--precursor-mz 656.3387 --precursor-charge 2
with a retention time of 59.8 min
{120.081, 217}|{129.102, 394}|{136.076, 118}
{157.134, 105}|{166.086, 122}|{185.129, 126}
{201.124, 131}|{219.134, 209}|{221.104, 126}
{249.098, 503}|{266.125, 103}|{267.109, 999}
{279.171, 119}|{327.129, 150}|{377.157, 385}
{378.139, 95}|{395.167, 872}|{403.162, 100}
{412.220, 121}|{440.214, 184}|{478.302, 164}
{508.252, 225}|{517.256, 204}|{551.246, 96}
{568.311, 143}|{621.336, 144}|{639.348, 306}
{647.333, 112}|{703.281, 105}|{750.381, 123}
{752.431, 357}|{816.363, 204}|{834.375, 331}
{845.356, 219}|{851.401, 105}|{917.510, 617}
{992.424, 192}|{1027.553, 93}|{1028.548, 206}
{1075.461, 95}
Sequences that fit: {"EHQPDNIKALF": "99%"}
Calculated monoisotopic mass: 1310.6619 Da
Precursor error: +0.7 ppm
Intensity explained: 73%
Backbone bonds with an ion: 5 of 10
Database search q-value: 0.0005
Protein: Peptidyl-prolyl cis-trans isomerase FKBP8 (FKBP8, Q14318)
Protein's organism: Homo sapiens
Ion assignments: 120.081 is imm F | 157.134 is internal AL-CO | 166.086 is y1 | 185.129 is internal AL | 249.098 is b2-H2O | 266.125 is internal HQ | 267.109 is b2 | 279.171 is y2 | 327.129 is internal PDN | 377.157 is b3-H2O | 378.139 is b3-NH3 | 395.167 is b3 | 440.214 is internal PDNI | 478.302 is y4 | 508.252 is b9-H2O 2+ | 517.256 is b9 2+ | 568.311 is internal PDNIK | 639.348 is internal PDNIKA | 647.333 is precursor-H2O 2+ | 703.281 is b6-H2O | 816.363 is b7-H2O | 834.375 is b7 | 917.510 is y8 | 1027.553 is y9-H2O | 1028.548 is y9-NH3

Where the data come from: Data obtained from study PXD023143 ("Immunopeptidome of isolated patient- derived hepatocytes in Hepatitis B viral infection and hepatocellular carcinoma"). The origin of the sample is Homo sapiens. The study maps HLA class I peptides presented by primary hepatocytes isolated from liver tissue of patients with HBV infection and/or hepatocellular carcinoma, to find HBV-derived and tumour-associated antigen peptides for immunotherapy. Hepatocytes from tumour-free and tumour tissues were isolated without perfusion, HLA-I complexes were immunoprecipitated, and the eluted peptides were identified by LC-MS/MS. The sample: extract: HLA-I bound peptides (immunoprecipitation). The peptides under study were measured in the absence of a protease digestion step. How were the spectra acquired? On Orbitrap Fusion Lumos, using HCD.